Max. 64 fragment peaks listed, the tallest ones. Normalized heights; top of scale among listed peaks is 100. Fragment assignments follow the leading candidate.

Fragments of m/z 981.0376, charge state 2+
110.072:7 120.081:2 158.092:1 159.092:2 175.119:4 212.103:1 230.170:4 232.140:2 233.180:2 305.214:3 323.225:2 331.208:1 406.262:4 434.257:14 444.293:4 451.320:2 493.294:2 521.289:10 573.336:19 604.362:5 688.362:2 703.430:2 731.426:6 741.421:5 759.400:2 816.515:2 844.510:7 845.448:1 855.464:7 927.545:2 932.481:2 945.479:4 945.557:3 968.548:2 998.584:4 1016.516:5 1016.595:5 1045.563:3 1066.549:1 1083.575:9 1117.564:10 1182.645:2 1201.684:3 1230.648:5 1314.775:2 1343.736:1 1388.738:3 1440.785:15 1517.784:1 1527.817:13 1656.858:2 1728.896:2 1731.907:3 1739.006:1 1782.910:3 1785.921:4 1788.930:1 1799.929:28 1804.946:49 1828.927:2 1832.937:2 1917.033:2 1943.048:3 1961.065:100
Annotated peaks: 175.119 y1 +R, 232.140 y2 +G, 331.208 y3 +V, 444.293 y4 +L, 573.336 y5 +E, 688.362 y6 +D, 759.400 y7 +A, 945.479 y8 +W, 1016.516 y9 +A, 1117.564 y10 +T, 1230.648 y11 +I, 1343.736 y12 +L, 1440.785 y13 +P, 1527.817 y14 +S, 434.257 b1 +(+304.21)-E, 521.289 b2 +S, 731.426 b4 +PL, 844.510 b5 +I, 945.557 b6 +T, 1016.595 b7 +A, 1388.738 b10 +WAD, 1517.784 b11 +E, 158.092 y1-NH3, 927.545 b6-H2O, 998.584 b7-H2O, 406.262 a1, 493.294 a2, 703.430 a4, 816.515 a5, 1961.065 p, 159.092 immonium W, 305.214 whole tag
Match: (+304.21)-ESPLITAWADELVGR
Certainty: confident, 99%
Monoisotopic mass: 1960.0590 Da | Explained intensity: 61% | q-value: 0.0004 | Precursor neutral mass: 1960.061 Da

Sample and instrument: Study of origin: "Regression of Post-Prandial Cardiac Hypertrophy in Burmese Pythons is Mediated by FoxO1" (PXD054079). This one is from Python bivittatus. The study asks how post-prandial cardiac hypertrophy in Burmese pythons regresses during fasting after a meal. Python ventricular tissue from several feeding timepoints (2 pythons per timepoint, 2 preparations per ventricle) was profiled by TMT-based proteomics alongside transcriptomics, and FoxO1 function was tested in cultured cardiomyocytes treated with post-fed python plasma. The sample: material: heart ventricle tissue; mixed: pooled feeding timepoints (TMT multiplex). Cleavage enzyme: trypsin. Which instrument? Q Exactive HF-X. These are deconvoluted peaks, so an ion of higher charge, the precursor included, can appear at its 1+ m/z.